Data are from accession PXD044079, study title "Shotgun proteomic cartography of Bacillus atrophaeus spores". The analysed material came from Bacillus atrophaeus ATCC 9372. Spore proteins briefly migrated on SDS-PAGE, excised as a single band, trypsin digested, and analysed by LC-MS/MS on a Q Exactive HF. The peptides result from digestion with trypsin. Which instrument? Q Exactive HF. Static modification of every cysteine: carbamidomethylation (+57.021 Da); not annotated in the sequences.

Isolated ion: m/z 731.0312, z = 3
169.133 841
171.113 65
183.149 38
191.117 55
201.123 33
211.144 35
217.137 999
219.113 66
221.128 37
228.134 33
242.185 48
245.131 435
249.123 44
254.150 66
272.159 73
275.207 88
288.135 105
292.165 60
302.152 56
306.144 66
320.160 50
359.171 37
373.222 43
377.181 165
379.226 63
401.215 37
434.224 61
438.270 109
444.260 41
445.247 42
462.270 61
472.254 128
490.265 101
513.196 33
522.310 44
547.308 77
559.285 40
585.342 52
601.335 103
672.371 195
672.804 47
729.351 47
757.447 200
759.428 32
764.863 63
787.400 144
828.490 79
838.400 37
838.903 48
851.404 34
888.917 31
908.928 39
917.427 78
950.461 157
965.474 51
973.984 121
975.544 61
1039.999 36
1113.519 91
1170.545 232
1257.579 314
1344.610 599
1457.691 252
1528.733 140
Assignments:
| m/z | ion |
|---|---|
| 171.113 | int LG |
| 191.117 | int FA-CO |
| 201.123 | int LS |
| 217.137 | a2 |
| 219.113 | int FA |
| 221.128 | int TF-CO |
| 245.131 | b2 |
| 249.123 | int TF |
| 254.150 | int LGT-H2O |
| 272.159 | int LGT |
| 275.207 | y2 |
| 288.135 | int GTF-H2O |
| 292.165 | int YK |
| 302.152 | int MLG |
| 306.144 | int GTF |
| 320.160 | int TFA |
| 377.181 | int GTFA |
| 438.270 | y3 |
| 513.196 | int YYDA |
| 601.335 | y4 |
| 672.371 | y5 |
| 672.804 | y11++ |
| 729.351 | y12++ |
| 764.863 | y13++ |
| 787.400 | y6 |
| 838.400 | y14++ |
| 838.903 | y14++ iso1 |
| 888.917 | y15++ |
| 908.928 | y16-NH3++ |
| 917.427 | y16++ |
| 950.461 | y7 |
| 965.474 | y17-NH3++ |
| 973.984 | y17++ |
| 1113.519 | y8 |
| 1170.545 | y9 |
| 1257.579 | y10 |
| 1344.610 | y11 |
| 1457.691 | y12 |
| 1528.733 | y13 |
Top hit: IMLGTFALSSGYYDAYYKK (prob. 99%)
PTMs: none; Molecular formula: C104H151N21O29S; Theoretical neutral mass: 2190.0707 Da; Matched intensity: 70%; Observed mass: 2190.072 Da